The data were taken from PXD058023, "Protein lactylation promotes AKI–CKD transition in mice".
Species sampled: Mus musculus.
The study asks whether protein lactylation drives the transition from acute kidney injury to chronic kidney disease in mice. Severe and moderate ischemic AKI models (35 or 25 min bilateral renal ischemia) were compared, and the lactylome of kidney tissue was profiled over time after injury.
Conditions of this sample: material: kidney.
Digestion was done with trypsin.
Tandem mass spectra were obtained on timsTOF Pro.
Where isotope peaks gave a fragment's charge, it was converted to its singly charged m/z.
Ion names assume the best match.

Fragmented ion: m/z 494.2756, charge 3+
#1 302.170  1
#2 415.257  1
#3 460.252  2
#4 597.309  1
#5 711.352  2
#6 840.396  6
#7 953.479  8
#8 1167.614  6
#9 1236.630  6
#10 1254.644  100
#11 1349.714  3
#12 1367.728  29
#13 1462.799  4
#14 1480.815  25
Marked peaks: 460.252 (y4) | 597.309 (y5 +H) | 711.352 (y6 +N) | 840.396 (y7 +E) | 953.479 (y8 +I) | 1167.614 (y9 +K[+86.0368]) | 1254.644 (y10 +S) | 1367.728 (y11 +I) | 1236.630 (y10-H2O) | 1349.714 (y11-H2O) | 1480.815 (parent) | 302.170 (int SK[+86.0368]) | 415.257 (int ISK[+86.0368])
Suggested sequence: IISK[+86.0368]IENHEGVR
ID confidence: 90%
PTMs: hydroxyisobutyrylation on K4; Formula: C64H109N19O21; Precursor error: +0.3 ppm; Explained intensity: 98%; Cleavages seen: 8 of 11; Organism: Mus musculus; Precursor neutral mass: 1479.805 Da; Stretches of unproven order: E9-R12